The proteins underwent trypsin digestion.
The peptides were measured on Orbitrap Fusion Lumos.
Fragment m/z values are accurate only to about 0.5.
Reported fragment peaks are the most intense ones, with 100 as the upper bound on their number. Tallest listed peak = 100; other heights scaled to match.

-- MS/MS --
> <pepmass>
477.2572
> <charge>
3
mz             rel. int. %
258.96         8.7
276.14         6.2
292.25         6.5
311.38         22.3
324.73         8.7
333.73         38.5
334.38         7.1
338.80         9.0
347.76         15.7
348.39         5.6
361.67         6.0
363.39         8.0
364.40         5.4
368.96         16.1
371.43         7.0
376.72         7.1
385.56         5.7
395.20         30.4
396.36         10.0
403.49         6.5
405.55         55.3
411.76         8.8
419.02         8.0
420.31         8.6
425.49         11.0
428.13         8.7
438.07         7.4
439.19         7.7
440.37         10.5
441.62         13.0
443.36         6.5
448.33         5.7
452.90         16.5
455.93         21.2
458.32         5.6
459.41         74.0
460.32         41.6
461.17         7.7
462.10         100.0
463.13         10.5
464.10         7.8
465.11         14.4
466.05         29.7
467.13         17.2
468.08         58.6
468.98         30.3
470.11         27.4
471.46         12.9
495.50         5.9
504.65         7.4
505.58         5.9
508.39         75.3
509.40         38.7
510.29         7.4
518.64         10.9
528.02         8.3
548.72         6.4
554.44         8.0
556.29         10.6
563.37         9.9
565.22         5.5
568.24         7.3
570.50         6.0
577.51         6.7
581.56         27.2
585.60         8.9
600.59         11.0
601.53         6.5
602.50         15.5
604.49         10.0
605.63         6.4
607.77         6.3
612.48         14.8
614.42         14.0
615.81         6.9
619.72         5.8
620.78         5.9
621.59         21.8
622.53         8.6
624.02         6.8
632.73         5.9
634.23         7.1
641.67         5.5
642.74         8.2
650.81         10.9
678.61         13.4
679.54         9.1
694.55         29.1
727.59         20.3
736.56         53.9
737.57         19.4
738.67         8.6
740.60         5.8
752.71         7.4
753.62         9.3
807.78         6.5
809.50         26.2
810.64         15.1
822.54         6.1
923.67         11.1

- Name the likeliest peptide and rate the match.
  {"YKDSSLDIITFK": "99%"}

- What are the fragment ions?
  462.10 b8(2+), 508.39 y4, 405.55 b7(2+), 736.56 y6, 395.20 y3, 694.55 b6, 581.56 b5, 809.50 b7, 621.59 y5, 737.57 y6+i, 368.96 y6(2+), 347.76 b6(2+), 810.64 b7+i, 425.49 y7(2+), 518.64 b9(2+), 604.49 y5-NH3, 396.36 y3+i, 563.37 b5-H2O, 622.53 y5+i, 642.74 b11(2+), 292.25 b2